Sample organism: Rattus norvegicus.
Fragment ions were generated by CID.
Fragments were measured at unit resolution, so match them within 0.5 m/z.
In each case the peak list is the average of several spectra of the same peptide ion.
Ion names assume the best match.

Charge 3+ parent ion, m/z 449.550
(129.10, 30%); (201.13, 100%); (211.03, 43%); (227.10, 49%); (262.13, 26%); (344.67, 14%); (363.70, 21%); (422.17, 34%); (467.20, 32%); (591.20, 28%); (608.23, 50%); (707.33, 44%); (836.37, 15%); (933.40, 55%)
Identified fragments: 262.13: y2, 422.17: y3, 608.23: y5, 707.33: y6, 836.37: y7, 933.40: y8, 467.20: y8^2+, 591.20: y5-NH3, 201.13: a2
Interpretation: DLGKPEVGEC(+57.02)SR - 0.99
Modifications: carbamidomethylation on C10
Elemental formula: C54H91N17O21S
Calculated monoisotopic mass: 1345.6296 Da
Explained intensity: 71%
Protein: Citron rho-interacting kinase (Cit, E9PSL7)
Position in protein: 614-625
Order not shown by the fragments: D1-K4, G8-E9, S11-R12